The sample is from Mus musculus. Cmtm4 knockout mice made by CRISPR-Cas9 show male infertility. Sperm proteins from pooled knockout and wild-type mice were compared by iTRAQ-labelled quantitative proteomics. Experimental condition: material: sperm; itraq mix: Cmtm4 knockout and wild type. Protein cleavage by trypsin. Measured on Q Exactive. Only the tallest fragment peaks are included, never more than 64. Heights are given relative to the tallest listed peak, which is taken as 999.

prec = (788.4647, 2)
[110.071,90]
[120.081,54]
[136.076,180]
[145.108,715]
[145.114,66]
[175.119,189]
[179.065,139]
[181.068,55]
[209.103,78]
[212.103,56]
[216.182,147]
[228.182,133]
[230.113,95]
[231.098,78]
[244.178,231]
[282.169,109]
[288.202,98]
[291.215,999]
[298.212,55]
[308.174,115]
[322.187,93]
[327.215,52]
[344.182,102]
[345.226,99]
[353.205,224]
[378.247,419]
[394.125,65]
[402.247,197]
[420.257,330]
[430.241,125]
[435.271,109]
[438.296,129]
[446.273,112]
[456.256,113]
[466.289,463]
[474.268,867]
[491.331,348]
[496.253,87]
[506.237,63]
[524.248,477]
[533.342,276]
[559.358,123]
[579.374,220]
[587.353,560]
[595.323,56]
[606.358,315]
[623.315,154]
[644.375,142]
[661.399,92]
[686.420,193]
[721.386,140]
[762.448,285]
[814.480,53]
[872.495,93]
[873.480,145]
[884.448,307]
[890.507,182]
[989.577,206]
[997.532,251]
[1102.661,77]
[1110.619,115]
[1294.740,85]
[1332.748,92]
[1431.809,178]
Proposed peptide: (+144.10)-VTELVQTQLEK(+144.10)
ID confidence: 0.99
Could also be: none found
PTMs: an iTRAQ 4-plex tag on the N-terminus and an iTRAQ 4-plex tag on K11 | Chemical formula: C64[13C]6H122N16[15N]2O22 | Precursor mass error: +1.6 ppm | Explained intensity: 54% | Backbone bonds with an ion: 10 of 10 | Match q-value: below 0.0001 | Protein: Cilia- and flagella-associated protein 44 (Cfap44, E9Q5M6) | Residues: 1798-1808 | Species: Mus musculus | Neutral mass: 1574.915 Da
Fragment matches: 145.108 = tag ion | 212.103 = int(QT-H2O) | 216.182 = a(1) | 230.113 = int(QT) | 231.098 = int(TE) | 244.178 = b(1) | 291.215 = y(1) | 327.215 = b(2)-H2O | 344.182 = int(TEL) | 345.226 = b(2) | 402.247 = y(2)-H2O | 420.257 = y(2) | 446.273 = a(3) | 456.256 = b(3)-H2O | 474.268 = b(3) | 533.342 = y(3) | 559.358 = a(4) | 587.353 = b(4) | 644.375 = y(4)-NH3 | 661.399 = y(4) | 686.420 = b(5) | 762.448 = y(5) | 814.480 = b(6) | 872.495 = y(6)-H2O | 873.480 = y(6)-NH3 | 890.507 = y(6) | 989.577 = y(7) | 1102.661 = y(8) | 1332.748 = y(10)